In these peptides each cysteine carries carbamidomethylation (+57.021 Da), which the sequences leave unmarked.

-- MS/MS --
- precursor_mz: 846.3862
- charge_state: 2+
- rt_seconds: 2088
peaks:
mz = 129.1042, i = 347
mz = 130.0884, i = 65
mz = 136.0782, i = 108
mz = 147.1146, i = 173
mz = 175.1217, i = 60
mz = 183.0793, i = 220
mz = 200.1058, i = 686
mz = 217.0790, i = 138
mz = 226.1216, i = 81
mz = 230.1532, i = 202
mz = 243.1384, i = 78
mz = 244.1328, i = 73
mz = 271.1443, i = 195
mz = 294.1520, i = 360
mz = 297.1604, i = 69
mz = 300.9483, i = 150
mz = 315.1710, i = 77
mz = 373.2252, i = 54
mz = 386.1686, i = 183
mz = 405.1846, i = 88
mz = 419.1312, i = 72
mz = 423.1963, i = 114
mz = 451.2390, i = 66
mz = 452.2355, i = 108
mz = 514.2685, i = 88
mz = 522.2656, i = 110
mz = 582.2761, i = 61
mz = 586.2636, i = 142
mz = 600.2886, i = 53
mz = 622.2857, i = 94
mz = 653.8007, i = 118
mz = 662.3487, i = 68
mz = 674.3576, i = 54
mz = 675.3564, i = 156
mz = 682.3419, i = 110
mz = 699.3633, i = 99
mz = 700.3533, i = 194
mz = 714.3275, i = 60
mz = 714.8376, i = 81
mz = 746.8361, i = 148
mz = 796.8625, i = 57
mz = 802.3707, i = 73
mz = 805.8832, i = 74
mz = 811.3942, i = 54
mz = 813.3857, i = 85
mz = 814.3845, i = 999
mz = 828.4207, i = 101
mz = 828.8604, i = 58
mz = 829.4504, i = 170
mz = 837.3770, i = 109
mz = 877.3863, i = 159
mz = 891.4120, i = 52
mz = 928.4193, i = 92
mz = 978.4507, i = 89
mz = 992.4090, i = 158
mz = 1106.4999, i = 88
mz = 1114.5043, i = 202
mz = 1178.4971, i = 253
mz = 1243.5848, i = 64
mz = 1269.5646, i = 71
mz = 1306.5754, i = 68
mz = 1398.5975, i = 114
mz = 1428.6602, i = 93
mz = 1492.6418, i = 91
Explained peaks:
  147.1146 y1
  294.1520 y2
  423.1963 y3
  586.2636 y4
  714.3275 y5
  877.3863 y6
  992.4090 y7
  1178.4971 y8
  1306.5754 y9
  653.8007 y9 2+
  1492.6418 y11
  746.8361 y11 2+
  200.1058 b2
  271.1443 b3
  386.1686 b4
  514.2685 b5
  700.3533 b6
  978.4507 b8
  1106.4999 b9
  1269.5646 b10
  1398.5975 b11
  129.1042 y1-H2O
  130.0884 y1-NH3
  230.1532 y2-CH4SO
  405.1846 y3-H2O
  522.2656 y4-CH4SO
  813.3857 y6-CH4SO
  928.4193 y7-CH4SO
  1114.5043 y8-CH4SO
  1428.6602 y11-CH4SO
  714.8376 y11-CH4SO 2+
  183.0793 b2-NH3
  682.3419 b6-H2O
  814.3845 precursor-CH4SO 2+
  837.3770 precursor-H2O 2+
  244.1328 int(DK)
  315.1710 int(ADK)
  136.0782 Imm-Y
Peptide call: AQADKWDYQYEM(+15.99)K
Confidence: firm
Alternatives: none
Formula: C75H106N18O25S | Precursor error: +16.6 ppm | Intensity explained: 75% | Cleavages seen: 11 of 12 | Precursor neutral mass: 1690.758 Da

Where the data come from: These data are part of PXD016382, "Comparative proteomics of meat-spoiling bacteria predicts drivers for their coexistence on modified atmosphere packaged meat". Experimental condition: material: bacterial cells; medium: meat simulation medium; time: exponential growth phase. Enzymatic digestion was performed using trypsin. These are HCD spectra acquired on Q Exactive HF-X.